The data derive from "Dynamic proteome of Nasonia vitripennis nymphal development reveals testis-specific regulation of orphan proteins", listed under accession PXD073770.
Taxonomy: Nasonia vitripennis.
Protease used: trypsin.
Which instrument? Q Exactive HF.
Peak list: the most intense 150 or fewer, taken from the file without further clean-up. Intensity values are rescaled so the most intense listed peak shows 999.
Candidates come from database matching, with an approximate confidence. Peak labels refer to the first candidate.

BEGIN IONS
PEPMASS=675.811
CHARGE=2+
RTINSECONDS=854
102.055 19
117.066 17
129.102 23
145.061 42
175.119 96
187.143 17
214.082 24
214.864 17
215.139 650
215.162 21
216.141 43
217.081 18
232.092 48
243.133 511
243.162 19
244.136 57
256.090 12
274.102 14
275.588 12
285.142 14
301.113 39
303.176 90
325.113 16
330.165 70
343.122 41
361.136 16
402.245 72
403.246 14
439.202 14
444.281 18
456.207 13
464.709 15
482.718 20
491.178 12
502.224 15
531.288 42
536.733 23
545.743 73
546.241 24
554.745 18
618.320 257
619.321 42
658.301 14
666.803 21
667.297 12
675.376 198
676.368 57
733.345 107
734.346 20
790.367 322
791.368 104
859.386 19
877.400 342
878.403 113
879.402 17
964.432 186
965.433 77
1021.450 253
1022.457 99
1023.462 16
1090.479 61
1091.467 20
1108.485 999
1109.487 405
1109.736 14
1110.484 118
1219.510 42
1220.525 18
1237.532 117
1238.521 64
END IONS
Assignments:
1108.485 → y11
215.139 → a2
243.133 → b2
1109.487 → y11+i
877.400 → y8
790.367 → y7
618.320 → y5
1021.450 → y10
964.432 → y9
1110.484 → y11+2i
1237.532 → y12
878.403 → y8+i
733.345 → y6
791.368 → y7+i
1022.457 → y10+i
175.119 → y1
303.176 → y2
965.433 → y9+i
545.743 → y11-H2O^2
402.245 → y3
330.165 → b3
1090.479 → y11-H2O
244.136 → b2+i
232.092 → int SGS
216.141 → a2+i
145.061 → int SG
1219.510 → y12-H2O
619.321 → y5+i
531.288 → y4
546.241 → y11-H2O^2+i
214.082 → int SGS-H2O
666.803 → parent-H2O^2
1091.467 → y11-NH3
734.346 → y6+i
482.718 → y9^2
102.055 → immonium E
859.386 → y8-H2O
554.745 → y11^2
217.081 → int ES
879.402 → y8+2i
117.066 → int SG-CO
361.136 → int ESGS
1023.462 → y10+2i
502.224 → y10-H2O^2
439.202 → y8^2
403.246 → y3+i
274.102 → int ESG
456.207 → b5-H2O
256.090 → int ESG-H2O
667.297 → parent-NH3^2
First choice: IESGSSGDSEVQR (prob. 99%)
Calculated monoisotopic mass: 1349.6059 Da
Intensity explained: 90%
Cleavages seen: 12 of 12
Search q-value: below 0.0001
Protein match: 26S proteasome regulatory subunit 8 (100114873, A0A7M7G9G9)
Species: Nasonia vitripennis
Neutral mass: 1349.607 Da